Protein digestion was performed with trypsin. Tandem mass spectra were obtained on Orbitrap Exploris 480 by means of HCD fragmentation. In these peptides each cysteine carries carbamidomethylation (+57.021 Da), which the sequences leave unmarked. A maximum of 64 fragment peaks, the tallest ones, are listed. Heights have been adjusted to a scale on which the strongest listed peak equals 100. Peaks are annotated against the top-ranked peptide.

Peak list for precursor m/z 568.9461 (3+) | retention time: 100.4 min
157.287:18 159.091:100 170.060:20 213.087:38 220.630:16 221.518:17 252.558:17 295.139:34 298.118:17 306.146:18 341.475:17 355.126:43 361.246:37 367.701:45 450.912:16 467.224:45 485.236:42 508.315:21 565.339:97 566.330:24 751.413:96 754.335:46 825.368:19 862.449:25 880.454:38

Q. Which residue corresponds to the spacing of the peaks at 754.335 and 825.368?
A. The gap amounts to 71.033; the matching residue is alanine (A) at residue mass 71.037.

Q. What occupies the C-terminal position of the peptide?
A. Lysine, written K.

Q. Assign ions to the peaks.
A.
159.091 imm(W)
213.087 PD internal
306.146 GFT internal
355.126 b3-NH3
361.246 y3
367.701 y6-NH3++
467.224 b4-H2O
485.236 b4
508.315 y4
565.339 y5
751.413 y6
754.335 b7
825.368 b8
862.449 y7-H2O
880.454 y7

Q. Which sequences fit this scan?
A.
1) QQDLPDGAEWGFTLK: very high

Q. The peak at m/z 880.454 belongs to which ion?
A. The signal at m/z 880.454 corresponds to y7, namely the last 7 residues (EWGFTLK), charge 1+.